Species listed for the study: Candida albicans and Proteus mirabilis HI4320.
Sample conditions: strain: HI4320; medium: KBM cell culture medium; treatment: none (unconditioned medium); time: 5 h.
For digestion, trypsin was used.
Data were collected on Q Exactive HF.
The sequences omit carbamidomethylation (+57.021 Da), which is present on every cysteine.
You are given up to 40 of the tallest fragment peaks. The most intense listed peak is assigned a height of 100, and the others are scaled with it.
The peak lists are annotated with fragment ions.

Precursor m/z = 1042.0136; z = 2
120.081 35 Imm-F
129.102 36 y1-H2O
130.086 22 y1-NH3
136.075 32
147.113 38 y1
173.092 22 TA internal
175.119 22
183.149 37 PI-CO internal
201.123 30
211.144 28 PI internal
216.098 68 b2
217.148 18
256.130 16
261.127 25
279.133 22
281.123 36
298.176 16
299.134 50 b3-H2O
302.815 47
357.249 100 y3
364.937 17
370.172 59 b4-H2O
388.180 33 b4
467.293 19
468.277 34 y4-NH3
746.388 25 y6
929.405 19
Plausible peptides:
1) NTTAMLTTFNEINM(ox)QPIK 85%
Theoretical neutral mass: 2082.0126 Da | Bond coverage: 5 of 17 | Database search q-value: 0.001 | From protein: Dihydrolipoyllysine-residue succinyltransferase component of 2-oxoglutarate dehydrogenase complex (sucB, B4ESR0) | Protein positions: 194-211 | Species: Proteus mirabilis | Observed mass: 2082.013 Da | Residues the ladder does not order: N1-T2, T3-A4, M5-I12, N13-Q15, P16-I17